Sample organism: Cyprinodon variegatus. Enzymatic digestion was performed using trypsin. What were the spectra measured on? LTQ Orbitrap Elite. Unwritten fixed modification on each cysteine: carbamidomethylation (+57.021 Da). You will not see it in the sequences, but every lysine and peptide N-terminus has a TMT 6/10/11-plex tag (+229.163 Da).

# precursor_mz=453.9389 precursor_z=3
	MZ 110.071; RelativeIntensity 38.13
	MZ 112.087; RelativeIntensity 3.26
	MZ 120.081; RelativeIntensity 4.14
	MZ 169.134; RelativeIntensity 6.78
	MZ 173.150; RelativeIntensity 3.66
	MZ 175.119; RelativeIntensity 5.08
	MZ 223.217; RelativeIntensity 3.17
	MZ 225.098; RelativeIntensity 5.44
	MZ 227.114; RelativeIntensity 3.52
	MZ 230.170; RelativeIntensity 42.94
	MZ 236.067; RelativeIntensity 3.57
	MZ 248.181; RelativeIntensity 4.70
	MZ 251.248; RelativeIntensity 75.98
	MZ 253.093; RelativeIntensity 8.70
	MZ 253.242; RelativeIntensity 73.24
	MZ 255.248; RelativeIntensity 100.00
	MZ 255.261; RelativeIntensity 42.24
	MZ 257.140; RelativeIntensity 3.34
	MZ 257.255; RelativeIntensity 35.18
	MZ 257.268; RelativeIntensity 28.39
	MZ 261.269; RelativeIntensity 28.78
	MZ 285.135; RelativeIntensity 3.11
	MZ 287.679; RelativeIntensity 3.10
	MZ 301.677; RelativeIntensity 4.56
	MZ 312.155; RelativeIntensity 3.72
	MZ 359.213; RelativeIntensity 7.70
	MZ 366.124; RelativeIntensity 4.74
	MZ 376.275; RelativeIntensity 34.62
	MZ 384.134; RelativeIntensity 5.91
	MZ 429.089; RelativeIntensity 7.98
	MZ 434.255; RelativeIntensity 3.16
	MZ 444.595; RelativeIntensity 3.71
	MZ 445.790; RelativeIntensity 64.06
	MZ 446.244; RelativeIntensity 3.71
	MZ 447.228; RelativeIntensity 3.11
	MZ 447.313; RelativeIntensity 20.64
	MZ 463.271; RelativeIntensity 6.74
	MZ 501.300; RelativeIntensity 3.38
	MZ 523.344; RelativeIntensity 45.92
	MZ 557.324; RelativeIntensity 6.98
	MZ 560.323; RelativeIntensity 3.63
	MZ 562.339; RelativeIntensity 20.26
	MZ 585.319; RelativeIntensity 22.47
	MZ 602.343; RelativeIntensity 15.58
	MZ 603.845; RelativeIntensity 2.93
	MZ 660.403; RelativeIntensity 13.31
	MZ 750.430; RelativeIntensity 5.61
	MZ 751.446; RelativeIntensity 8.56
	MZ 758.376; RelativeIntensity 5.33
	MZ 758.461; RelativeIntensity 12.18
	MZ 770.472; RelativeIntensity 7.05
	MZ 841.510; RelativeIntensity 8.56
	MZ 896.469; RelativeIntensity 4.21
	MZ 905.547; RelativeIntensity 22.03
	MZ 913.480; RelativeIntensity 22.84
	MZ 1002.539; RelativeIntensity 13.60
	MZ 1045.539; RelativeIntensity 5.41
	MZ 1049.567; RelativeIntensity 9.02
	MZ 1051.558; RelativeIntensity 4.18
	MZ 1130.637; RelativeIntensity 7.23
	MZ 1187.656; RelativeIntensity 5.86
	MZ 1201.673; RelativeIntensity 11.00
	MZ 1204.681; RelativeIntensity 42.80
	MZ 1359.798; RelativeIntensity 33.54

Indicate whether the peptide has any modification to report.
Nope.

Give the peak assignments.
{"376.275": "y1+ +K", "447.313": "y2+ +A", "562.339": "y3+ +D", "758.461": "y5+ +PV", "501.300": "y7++ +SR", "359.213": "b1+ +E", "446.244": "b2+ +S", "602.343": "b3+ +R", "301.677": "b3++", "585.319": "b3-NH3+", "896.469": "b6-NH3+", "1359.798": "p+", "112.087": "imm(R-NH3)", "230.170": "tag ion"}

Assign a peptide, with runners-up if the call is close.
ESRPVDAK
Probability: 99%

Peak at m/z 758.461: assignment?
m/z 758.461, ion y5+, the last 5 residues (PVDAK), charge 1+.

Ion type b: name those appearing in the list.
b1, b2 and b3.